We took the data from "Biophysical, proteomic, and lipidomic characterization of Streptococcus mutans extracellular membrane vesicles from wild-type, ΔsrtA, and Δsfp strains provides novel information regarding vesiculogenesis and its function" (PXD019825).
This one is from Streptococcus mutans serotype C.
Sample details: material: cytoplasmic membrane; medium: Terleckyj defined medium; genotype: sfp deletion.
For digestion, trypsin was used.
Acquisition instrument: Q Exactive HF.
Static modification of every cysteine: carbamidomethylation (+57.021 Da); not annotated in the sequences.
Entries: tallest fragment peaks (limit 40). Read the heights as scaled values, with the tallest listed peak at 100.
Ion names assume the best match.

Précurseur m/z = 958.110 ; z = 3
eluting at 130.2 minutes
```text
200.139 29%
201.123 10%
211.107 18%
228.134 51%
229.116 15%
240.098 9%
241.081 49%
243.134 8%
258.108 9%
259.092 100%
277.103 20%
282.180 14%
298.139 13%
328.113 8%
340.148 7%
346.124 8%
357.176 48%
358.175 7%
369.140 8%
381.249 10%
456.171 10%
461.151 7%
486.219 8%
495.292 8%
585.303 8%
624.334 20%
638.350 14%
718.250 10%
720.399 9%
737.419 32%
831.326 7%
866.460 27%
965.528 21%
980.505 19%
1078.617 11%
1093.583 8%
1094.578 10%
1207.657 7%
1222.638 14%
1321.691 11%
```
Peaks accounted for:
259.092,y2-H2O
228.134,b2
357.176,b3
737.419,b7
200.139,a2
624.334,int PLAVNE
277.103,y2
980.505,b9
211.107,b2-NH3
229.116,int EV
1222.638,b11
638.350,b6
282.180,int PLA
1321.691,b12
201.123,int TV
1094.578,b10 M+1
381.249,int PLAV
240.098,int EQ-H2O
258.108,int EQ
720.399,b7-NH3
1093.583,b10
486.219,int NEIE
243.134,int LE
346.124,int SEE
328.113,int SEE-H2O
495.292,int PLAVN
461.151,int EDSE
340.148,b3-NH3
Possible sequences:
#1 NLEPLAVNEIEVIEDSEEQEDTVEE - 90%
PTMs: none
Molecular formula: C120H190N28O53
Monoisotopic mass: 2871.3033 Da
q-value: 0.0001
Protein match: DNA-directed RNA polymerase subunit beta' (rpoC, Q8DS47)
Residues the ladder does not order: N1-L2, P4-A6, N8-E9, I13-V23